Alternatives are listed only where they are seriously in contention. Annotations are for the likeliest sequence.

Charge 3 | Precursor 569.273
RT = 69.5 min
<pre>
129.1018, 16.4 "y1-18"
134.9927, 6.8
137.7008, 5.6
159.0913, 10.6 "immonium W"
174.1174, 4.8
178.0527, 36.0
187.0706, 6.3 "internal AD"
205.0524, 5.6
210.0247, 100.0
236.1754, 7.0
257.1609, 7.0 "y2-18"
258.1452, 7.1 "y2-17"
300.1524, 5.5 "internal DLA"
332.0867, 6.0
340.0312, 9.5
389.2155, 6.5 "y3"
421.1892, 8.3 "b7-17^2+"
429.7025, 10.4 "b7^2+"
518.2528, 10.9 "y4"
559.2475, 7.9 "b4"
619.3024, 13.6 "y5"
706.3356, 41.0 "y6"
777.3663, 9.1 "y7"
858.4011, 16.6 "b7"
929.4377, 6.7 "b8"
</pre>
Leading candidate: WKEDLADAASTENQK
Confidence: almost certain, 99%
PTMs: none
Formula: C72H112N20O28
Theoretical neutral mass: 1704.7955 Da
Observed mass: 1704.797 Da
Stretches of unproven order: W1-D4, L5-D7, N13-K15

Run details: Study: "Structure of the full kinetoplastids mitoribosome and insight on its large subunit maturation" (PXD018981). The study's record names Leishmania tarentolae and Trypanosoma cruzi cruzi. Digestion enzyme: trypsin. Which instrument? Q Exactive.